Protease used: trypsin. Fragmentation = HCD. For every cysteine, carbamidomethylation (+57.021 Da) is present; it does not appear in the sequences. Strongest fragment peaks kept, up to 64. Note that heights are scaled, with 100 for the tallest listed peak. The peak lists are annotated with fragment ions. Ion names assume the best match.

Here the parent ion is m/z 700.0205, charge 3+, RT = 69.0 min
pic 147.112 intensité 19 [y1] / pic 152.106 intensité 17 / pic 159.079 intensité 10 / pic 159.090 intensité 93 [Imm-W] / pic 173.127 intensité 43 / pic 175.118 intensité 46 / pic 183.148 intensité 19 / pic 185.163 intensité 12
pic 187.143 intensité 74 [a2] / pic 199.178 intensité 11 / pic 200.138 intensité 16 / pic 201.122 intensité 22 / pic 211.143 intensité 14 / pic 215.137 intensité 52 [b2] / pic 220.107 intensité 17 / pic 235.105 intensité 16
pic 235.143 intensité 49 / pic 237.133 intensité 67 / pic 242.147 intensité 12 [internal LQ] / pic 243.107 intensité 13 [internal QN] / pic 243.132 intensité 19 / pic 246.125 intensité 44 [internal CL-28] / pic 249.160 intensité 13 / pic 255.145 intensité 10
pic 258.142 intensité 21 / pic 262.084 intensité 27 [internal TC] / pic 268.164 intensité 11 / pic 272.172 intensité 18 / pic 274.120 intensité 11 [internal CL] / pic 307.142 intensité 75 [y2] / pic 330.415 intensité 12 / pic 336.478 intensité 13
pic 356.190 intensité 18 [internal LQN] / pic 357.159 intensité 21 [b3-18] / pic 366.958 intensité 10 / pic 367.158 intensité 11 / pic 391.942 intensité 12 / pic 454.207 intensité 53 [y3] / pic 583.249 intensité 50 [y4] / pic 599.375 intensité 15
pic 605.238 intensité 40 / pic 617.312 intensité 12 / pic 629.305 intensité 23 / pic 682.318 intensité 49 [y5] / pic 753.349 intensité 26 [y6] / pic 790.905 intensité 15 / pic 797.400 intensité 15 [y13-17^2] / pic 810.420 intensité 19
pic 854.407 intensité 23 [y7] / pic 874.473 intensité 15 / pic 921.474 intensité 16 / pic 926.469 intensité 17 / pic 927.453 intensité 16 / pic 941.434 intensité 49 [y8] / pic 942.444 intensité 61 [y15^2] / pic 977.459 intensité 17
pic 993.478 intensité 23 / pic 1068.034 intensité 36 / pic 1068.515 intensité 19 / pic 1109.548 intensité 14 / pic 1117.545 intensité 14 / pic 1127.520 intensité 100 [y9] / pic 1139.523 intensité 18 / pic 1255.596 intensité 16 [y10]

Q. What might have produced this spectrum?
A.
- LTCLQNLKWSTAVEFCK (confident, 99%)

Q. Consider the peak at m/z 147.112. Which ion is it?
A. m/z 147.112 represents y1, namely the last residue (K), charge 1+.

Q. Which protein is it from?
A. Complement decay-accelerating factor (CD55, P08174), residues 143 to 159.